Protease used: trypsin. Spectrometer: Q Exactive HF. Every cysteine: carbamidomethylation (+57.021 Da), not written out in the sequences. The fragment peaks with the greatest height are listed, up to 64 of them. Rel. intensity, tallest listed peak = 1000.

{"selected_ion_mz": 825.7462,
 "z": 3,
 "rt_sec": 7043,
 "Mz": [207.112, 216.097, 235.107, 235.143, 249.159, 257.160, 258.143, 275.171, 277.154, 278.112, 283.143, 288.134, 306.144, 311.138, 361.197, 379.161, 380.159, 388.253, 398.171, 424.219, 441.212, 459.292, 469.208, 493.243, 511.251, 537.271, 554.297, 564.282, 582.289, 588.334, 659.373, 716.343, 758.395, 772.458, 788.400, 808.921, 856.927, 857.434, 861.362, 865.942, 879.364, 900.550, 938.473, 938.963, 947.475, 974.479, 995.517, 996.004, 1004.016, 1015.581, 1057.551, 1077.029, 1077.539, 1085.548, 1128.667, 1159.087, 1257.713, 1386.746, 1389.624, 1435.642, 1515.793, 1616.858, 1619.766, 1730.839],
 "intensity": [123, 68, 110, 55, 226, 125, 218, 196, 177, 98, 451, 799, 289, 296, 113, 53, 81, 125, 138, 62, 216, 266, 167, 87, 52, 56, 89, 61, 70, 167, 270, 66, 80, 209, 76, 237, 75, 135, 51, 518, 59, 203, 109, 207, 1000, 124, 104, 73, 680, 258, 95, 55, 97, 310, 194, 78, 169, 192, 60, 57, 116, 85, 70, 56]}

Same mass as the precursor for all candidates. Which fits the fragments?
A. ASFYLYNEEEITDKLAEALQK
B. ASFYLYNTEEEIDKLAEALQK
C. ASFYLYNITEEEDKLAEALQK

Answer: B

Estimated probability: 99%
Ions assigned:
275.171 y2
388.253 y3
459.292 y4
588.334 y5
659.373 y6
772.458 y7
900.550 y8
1015.581 y9
1128.667 y10
1257.713 y11
1386.746 y12
1515.793 y13
758.395 y13 2+
808.921 y14 2+
865.942 y15 2+
947.475 y16 2+
1004.016 y17 2+
1085.548 y18 2+
1159.087 y19 2+
306.144 b3
469.208 b4
582.289 b5
257.160 y2-H2O
258.143 y2-NH3
857.434 y15-NH3 2+
938.473 y16-H2O 2+
938.963 y16-NH3 2+
1077.029 y18-NH3 2+
288.134 b3-H2O
564.282 b5-H2O
441.212 a4
554.297 a5
207.112 internal-SF-CO
216.097 internal-NT
235.107 internal-SF
249.159 internal-YL-CO
277.154 internal-YL
278.112 internal-YN
283.143 internal-FY-CO
311.138 internal-FY
379.161 internal-YNT
380.159 internal-SFY-H2O
398.171 internal-SFY
511.251 internal-SFYL
1077.539 y18-NH3 2+ iso1